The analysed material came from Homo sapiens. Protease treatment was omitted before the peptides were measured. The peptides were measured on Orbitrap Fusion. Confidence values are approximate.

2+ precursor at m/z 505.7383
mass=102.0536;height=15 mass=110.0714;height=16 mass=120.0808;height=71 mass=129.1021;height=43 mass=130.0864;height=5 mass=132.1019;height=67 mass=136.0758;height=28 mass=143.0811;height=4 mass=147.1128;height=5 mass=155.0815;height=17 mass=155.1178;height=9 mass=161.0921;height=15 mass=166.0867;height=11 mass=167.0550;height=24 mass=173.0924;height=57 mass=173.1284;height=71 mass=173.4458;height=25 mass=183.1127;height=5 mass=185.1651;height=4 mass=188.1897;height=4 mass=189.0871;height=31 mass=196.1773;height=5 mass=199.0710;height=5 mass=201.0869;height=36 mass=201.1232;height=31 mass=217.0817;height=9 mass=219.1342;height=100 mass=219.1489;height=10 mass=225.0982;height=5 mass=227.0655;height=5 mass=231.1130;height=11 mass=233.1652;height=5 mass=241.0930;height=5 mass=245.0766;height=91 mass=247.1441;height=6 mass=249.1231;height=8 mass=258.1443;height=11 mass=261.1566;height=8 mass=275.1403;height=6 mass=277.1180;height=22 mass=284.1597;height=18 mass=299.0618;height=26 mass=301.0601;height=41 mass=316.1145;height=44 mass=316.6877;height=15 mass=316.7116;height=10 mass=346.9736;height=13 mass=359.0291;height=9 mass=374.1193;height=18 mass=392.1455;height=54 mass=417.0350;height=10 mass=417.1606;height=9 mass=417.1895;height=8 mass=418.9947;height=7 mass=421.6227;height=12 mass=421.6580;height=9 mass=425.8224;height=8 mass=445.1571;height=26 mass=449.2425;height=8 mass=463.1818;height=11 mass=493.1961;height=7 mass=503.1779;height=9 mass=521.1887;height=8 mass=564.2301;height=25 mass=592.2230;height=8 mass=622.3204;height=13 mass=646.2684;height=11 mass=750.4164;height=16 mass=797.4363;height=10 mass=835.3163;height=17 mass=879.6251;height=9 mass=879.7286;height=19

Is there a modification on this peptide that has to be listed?
No, nothing to report.

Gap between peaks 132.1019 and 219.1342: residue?
With a residue mass of 87.0320, serine (S) matches the gap of 87.0323.

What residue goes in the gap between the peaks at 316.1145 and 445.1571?
Here the gap is 129.0426, a match for glutamate (E) with its residue mass of 129.0426.

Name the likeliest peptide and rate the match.
AEDEFVTSI
Assignment confidence: confident, 99%

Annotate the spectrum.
{"y1": 132.1019, "y2": 219.1342, "b2": 201.0869, "b3": 316.1145, "b4": 445.1571, "b5": 592.2230, "y2-H2O": 201.1232, "a2": 173.0924, "a4": 417.1606, "a5": 564.2301, "EDE internal": 374.1193, "DEF internal": 392.1455, "EDEF internal": 521.1887, "immonium E": 102.0536, "immonium F": 120.0808}

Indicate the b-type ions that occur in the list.
b2, b3, b4 and b5.

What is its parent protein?
(Lyso)-N-acylphosphatidylethanolamine lipase (ABHD4, Q8TB40), residues 120 to 128.